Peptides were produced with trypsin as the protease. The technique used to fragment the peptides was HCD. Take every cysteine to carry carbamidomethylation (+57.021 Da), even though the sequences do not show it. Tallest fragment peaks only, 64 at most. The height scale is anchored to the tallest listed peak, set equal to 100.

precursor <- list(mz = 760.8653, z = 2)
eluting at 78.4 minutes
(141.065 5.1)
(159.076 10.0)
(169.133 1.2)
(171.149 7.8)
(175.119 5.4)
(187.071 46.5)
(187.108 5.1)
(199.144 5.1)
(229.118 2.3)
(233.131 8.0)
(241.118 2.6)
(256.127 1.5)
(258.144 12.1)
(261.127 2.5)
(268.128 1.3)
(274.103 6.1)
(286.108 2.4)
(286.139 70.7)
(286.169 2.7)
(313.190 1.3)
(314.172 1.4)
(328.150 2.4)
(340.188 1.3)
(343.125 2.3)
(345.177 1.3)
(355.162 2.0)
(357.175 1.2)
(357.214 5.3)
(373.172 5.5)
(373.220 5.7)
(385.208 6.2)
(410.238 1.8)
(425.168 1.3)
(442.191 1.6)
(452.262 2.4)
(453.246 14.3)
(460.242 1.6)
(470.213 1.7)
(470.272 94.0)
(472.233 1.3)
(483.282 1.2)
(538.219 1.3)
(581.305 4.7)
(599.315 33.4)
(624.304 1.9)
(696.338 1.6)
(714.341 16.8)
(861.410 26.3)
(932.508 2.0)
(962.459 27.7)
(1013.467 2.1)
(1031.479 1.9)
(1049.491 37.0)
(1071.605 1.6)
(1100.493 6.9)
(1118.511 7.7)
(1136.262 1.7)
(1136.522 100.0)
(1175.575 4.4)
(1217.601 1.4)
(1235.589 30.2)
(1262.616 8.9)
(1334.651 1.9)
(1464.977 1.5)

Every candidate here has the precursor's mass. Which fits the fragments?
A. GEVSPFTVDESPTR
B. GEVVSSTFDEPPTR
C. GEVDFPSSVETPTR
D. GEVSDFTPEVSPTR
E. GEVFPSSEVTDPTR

B, which is GEVVSSTFDEPPTR. Count of matched b and y ions: 7 for A, 14 for B, 6 for C, 7 for D and 6 for E.

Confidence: 99%
Interpreted peaks: y10 at 1136.522, y4 at 470.272, b3 at 286.139, b2 at 187.071, y9 at 1049.491, y5 at 599.315, y11 at 1235.589, y8 at 962.459, y7 at 861.410, y6 at 714.341, y4-NH3 at 453.246, a3 at 258.144, a2 at 159.076, int VV-CO at 171.149, y10-H2O at 1118.511, b4 at 385.208, y3 at 373.220, y1 at 175.119, a4 at 357.214, int VS at 187.108, int VV at 199.144, y5-H2O at 581.305, y4-H2O at 452.262, int EV at 229.118, y12 at 1334.651, y9-H2O at 1031.479, y6-H2O at 696.338, b3-H2O at 268.128